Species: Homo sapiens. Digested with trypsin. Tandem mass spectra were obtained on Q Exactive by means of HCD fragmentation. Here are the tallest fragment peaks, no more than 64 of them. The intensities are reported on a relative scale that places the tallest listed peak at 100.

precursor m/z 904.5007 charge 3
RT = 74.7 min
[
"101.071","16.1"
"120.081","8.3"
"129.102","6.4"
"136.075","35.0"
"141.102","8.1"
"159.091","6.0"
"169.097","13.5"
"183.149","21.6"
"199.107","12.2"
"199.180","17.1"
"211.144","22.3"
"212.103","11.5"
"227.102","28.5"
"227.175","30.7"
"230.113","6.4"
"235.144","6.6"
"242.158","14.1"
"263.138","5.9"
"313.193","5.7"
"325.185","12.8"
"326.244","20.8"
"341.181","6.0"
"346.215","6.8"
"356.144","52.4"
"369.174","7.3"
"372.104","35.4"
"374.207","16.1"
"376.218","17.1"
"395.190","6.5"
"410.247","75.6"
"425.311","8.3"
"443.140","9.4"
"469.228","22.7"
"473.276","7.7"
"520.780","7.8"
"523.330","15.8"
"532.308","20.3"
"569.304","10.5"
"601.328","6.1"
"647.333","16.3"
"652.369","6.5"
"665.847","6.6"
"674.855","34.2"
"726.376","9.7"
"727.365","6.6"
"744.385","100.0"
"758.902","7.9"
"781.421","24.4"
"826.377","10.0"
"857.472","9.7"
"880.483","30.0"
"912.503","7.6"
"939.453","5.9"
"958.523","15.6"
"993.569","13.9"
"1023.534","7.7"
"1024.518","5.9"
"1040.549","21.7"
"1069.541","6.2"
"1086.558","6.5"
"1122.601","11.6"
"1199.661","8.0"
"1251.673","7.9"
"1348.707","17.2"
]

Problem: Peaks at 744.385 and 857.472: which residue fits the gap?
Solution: The gap amounts to 113.087; the matching residue is leucine or isoleucine (L/I) at residue mass 113.084.

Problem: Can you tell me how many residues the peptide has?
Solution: 24 residues.

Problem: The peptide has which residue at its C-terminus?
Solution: The residue is lysine (K).

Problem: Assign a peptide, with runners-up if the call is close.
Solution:
- LIVVNQNMQPLYVLQTLPN[+0.9840]GVTQK, very high

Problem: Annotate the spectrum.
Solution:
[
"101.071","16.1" [imm(Q)]
"120.081","8.3" [?]
"129.102","6.4" [y1-H2O+]
"136.075","35.0" [imm(Y)]
"141.102","8.1" [?]
"159.091","6.0" [?]
"169.097","13.5" [?]
"183.149","21.6" [?]
"199.107","12.2" [?]
"199.180","17.1" [a2+]
"211.144","22.3" [?]
"212.103","11.5" [?]
"227.102","28.5" [?]
"227.175","30.7" [b2+]
"230.113","6.4" [?]
"235.144","6.6" [?]
"242.158","14.1" [?]
"263.138","5.9" [?]
"313.193","5.7" [?]
"325.185","12.8" [?]
"326.244","20.8" [b3+]
"341.181","6.0" [?]
"346.215","6.8" [?]
"356.144","52.4" [?]
"369.174","7.3" [int(PN[+0.9840]GV)]
"372.104","35.4" [?]
"374.207","16.1" [int(PLY)]
"376.218","17.1" [y3+]
"395.190","6.5" [?]
"410.247","75.6" [?]
"425.311","8.3" [b4+]
"443.140","9.4" [?]
"469.228","22.7" [?]
"473.276","7.7" [int(PLYV)]
"520.780","7.8" [?]
"523.330","15.8" [?]
"532.308","20.3" [y5+]
"569.304","10.5" [?]
"601.328","6.1" [?]
"647.333","16.3" [y6+]
"652.369","6.5" [?]
"665.847","6.6" [?]
"674.855","34.2" [?]
"726.376","9.7" [y7-H2O+]
"727.365","6.6" [y7-NH3+]
"744.385","100.0" [y7+]
"758.902","7.9" [?]
"781.421","24.4" [?]
"826.377","10.0" [?]
"857.472","9.7" [y8+]
"880.483","30.0" [?]
"912.503","7.6" [b8+]
"939.453","5.9" [?]
"958.523","15.6" [y9+]
"993.569","13.9" [?]
"1023.534","7.7" [b9-NH3+]
"1024.518","5.9" [?]
"1040.549","21.7" [b9+]
"1069.541","6.2" [y10-NH3+]
"1086.558","6.5" [?]
"1122.601","11.6" [?]
"1199.661","8.0" [y11+]
"1251.673","7.9" [?]
"1348.707","17.2" [?]
]